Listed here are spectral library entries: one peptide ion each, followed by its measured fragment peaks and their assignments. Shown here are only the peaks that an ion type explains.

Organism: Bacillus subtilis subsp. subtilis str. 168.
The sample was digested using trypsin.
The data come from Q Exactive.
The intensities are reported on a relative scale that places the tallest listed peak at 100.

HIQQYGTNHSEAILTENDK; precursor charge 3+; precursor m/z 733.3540
[
101.072 5 <imm(Q)>
110.072 100 <imm(H)>
129.102 14 <y(1)-H2O+>
130.086 8 <y(1)-NH3+>
147.113 21 <y(1)+>
223.156 83 <a(2)+>
251.150 59 <b(2)+>
262.139 14 <y(2)+>
359.156 3 <y(3)-NH3+>
361.197 15 <b(3)-H2O+>
376.182 14 <y(3)+>
379.207 3 <b(3)+>
487.212 4 <y(4)-H2O+>
505.224 6 <y(4)+>
507.267 4 <b(4)+>
540.254 6 <b(9)++>
606.272 19 <y(5)+>
639.289 3 <b(11)-H2O++>
719.360 13 <y(6)+>
832.439 7 <y(7)+>
903.471 11 <y(8)+>
942.443 16 <b(8)+>
1032.512 13 <y(9)+>
1119.556 20 <y(10)+>
1295.572 6 <b(11)+>
1366.617 19 <b(12)+>
1479.691 9 <b(13)+>
1930.879 14 <y(17)-NH3+>
]
Certainty: confident

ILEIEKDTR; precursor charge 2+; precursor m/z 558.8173
[
102.055 11 <imm(E)>
158.092 4 <y(1)-NH3+>
175.118 32 <y(1)+>
199.181 72 <a(2)+>
215.140 21 <int(LE-CO)>
227.175 47 <b(2)+>
243.134 18 <int(LE)>
259.142 4 <y(2)-NH3+>
276.167 100 <y(2)+>
356.217 18 <b(3)+>
502.278 7 <y(8)++>
519.289 8 <y(4)+>
648.333 23 <y(5)+>
761.416 35 <y(6)+>
841.470 12 <b(7)+>
890.458 66 <y(7)+>
1003.536 7 <y(8)+>
]
Certainty: confident

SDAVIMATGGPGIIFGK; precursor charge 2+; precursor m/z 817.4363
[
130.087 15 <y(1)-NH3+>
147.113 22 <y(1)+>
203.066 22 <b(2)+>
204.134 17 <y(2)+>
269.125 16 <int(GGPG)>
274.104 100 <b(3)+>
345.177 20 <a(4)+>
351.203 30 <y(3)+>
373.171 57 <b(4)+>
464.289 24 <y(4)+>
845.498 18 <y(9)+>
1017.561 23 <y(11)+>
1148.614 27 <y(12)+>
]
Certainty: confident

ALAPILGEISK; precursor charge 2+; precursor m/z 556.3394
[
102.055 3 <imm(E)>
129.102 23 <y(1)-H2O+>
130.086 9 <y(1)-NH3+>
141.102 11 <int(AP-CO)>
147.113 14 <y(1)+>
157.134 87 <a(2)+>
169.097 14 <int(AP)>
171.113 3 <int(LG)>
183.149 55 <int(PI-CO)>
185.129 100 <b(2)+>
187.071 4 <int(GE)>
201.123 7 <int(IS)>
211.144 29 <int(PI)>
234.145 14 <y(2)+>
256.165 13 <b(3)+>
282.180 7 <int(LAP)>
300.156 15 <int(LGE)>
324.228 6 <int(PIL)>
347.228 7 <y(3)+>
413.237 4 <int(ILGE)>
464.280 3 <y(9)++>
510.294 13 <int(PILGE)>
533.292 27 <y(5)+>
623.376 4 <int(PILGEI)>
646.377 56 <y(6)+>
759.465 15 <y(7)+>
856.516 81 <y(8)+>
927.548 10 <y(9)+>
]
Certainty: confident